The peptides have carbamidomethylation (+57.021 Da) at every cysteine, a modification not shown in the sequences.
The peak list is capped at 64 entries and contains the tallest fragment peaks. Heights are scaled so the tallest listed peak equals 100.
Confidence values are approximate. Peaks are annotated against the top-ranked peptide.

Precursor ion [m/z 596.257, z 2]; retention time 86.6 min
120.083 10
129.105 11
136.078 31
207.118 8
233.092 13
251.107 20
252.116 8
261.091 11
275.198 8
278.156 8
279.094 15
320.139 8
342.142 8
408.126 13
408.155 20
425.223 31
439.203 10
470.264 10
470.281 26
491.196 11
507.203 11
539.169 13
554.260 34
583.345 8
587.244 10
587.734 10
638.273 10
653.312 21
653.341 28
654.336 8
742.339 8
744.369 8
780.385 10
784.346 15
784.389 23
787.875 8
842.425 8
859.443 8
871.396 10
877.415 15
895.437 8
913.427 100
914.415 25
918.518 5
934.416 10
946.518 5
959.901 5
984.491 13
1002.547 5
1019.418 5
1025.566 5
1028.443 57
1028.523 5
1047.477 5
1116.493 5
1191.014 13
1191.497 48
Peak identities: 278.156 y2 +MK, 425.223 y3 +F, 554.260 y4 +E, 653.341 y5 +V, 784.389 y6 +M, 913.427 y7 +E, 1028.443 y8 +D, 279.094 b2 +YD, 261.091 b2-H2O, 251.107 a2, 587.244 precursor-H2O++, 587.734 precursor-NH3++, 120.083 imm. F, 136.078 imm. Y
Putative peptide: YDEMVEFMK (confidence 0.99)
PTMs: none | Elemental formula: C53H78N10O17S2 | Calculated monoisotopic mass: 1190.4988 Da | Share of listed intensity explained: 45% | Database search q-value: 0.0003 | Organism: Fasciola hepatica | Measured neutral mass: 1190.499 Da | Stretches of unproven order: M8-K9

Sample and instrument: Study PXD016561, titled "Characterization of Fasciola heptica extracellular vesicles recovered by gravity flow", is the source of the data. This one is from Fasciola hepatica. Experimental condition: material: extracellular vesicles from excretory-secretory products; time: adult stage, 5 h culture; extract: gravity flow dialysis isolation. Protease: trypsin.